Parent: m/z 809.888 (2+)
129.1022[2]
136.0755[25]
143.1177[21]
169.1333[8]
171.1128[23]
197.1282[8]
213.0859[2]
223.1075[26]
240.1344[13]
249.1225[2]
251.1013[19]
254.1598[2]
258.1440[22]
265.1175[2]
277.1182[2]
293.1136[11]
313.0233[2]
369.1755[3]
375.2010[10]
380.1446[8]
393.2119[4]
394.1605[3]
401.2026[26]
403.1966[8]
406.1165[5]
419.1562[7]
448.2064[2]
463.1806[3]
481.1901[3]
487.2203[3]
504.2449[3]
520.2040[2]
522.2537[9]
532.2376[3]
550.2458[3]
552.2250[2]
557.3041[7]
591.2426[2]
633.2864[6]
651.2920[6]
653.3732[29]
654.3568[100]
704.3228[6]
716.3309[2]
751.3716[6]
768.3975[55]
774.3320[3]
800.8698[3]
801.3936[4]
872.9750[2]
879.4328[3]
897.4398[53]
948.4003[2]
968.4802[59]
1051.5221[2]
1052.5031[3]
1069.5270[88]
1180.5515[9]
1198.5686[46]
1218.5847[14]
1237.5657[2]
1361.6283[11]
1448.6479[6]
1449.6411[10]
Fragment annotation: 136.0755 = imm. Y, 143.1177 = a2, 169.1333 = internal PV-CO, 171.1128 = b2, 197.1282 = internal PV, 223.1075 = internal SY-CO, 240.1344 = b3-H2O, 251.1013 = internal SY, 254.1598 = internal PR, 258.1440 = b3, 265.1175 = internal YE-CO, 293.1136 = internal YE, 380.1446 = internal SYE, 394.1605 = internal YET, 401.2026 = y4, 403.1966 = b4-H2O, 481.1901 = internal SYET, 522.2537 = a5, 532.2376 = b5-H2O, 550.2458 = b5, 557.3041 = y5, 633.2864 = b6-H2O, 651.2920 = b6, 654.3568 = y6, 704.3228 = b7-H2O, 716.3309 = y13-NH3++, 751.3716 = y7-NH3, 768.3975 = y7, 879.4328 = y8-H2O, 897.4398 = y8, 948.4003 = b9-NH3, 968.4802 = y9, 1051.5221 = y10-H2O, 1052.5031 = y10-NH3, 1069.5270 = y10, 1180.5515 = y11-H2O, 1198.5686 = y11, 1218.5847 = b11, 1361.6283 = y12, 1448.6479 = y13, 1449.6411 = y13 iso1
ID: GLSYETAENPRPVGQ(deam) 0.99
Modified residues: deamidation on Q15; Molecular formula: C69H107N19O26; Cleavages seen: 10 of 14; Protein: Reticulon-1 (RTN1, Q16799); Taxon: Homo sapiens; Precursor neutral mass: 1617.761 Da

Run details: Organism of origin: Homo sapiens. Fragmentation by HCD.